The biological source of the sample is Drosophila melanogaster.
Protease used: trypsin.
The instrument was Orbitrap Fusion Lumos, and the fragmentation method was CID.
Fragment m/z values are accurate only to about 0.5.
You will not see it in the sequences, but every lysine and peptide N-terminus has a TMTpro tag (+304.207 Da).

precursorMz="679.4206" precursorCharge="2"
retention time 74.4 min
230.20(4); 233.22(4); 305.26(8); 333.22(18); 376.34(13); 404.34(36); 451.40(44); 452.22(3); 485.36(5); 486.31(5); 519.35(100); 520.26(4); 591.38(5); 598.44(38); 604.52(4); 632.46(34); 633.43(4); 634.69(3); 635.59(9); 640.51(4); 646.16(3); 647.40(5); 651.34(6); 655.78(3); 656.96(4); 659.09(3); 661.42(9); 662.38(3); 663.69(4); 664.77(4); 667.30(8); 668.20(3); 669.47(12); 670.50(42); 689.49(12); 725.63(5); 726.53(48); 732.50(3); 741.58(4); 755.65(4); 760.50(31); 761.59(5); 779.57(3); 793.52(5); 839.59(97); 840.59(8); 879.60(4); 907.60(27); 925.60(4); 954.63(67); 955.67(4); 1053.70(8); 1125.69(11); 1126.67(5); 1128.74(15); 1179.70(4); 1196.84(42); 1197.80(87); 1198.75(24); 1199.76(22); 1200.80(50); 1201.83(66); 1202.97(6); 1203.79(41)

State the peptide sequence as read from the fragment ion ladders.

Precursor m/z = 679.4206, charge = 2+, neutral mass = 1356.827 Da.

The y ions, taken from the C-terminus, build up from water plus a proton (19.018):
y1 451.40: +432.38 = K(+304.21)
y2 598.44: +147.04 = F
y3 669.47: +71.03 = A
y4 726.53: +57.06 = G
y5 839.59: +113.06 = L/I
y6 954.63: +115.04 = D
Going from the last y ion to the whole peptide (MH+): 403.20 = V with the terminal +304.21

b ladder (N-terminus first), start = proton (1.007):
b1 404.34: +403.33 = V with the terminal +304.21
b2 519.35: +115.01 = D
b3 632.46: +113.11 = L/I
b4 689.49: +57.03 = G
b5 760.50: +71.01 = A
b6 907.60: +147.10 = F
Subtracting water and the last b ion from MH+: 432.22 = K(+304.21)

Answer: the peptide is VDLGAFK, with calculated mass 1356.826 Da. The ladders do not distinguish L from I.

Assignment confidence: secure
Labelled peaks: 376.34 = a1+; 404.34 = b1+; 451.40 = y1+; 452.22 = y1+ M+1; 519.35 = b2+; 520.26 = b2+ M+1; 598.44 = y2+; 604.52 = a3+; 632.46 = b3+; 633.43 = b3+ M+1; 661.42 = a4+; 669.47 = y3+; 670.50 = parent-H2O++; 689.49 = b4+; 726.53 = y4+; 732.50 = a5+; 760.50 = b5+; 761.59 = b5+ M+1; 839.59 = y5+; 840.59 = y5+ M+1; 879.60 = a6+; 907.60 = b6+; 954.63 = y6+; 955.67 = y6+ M+1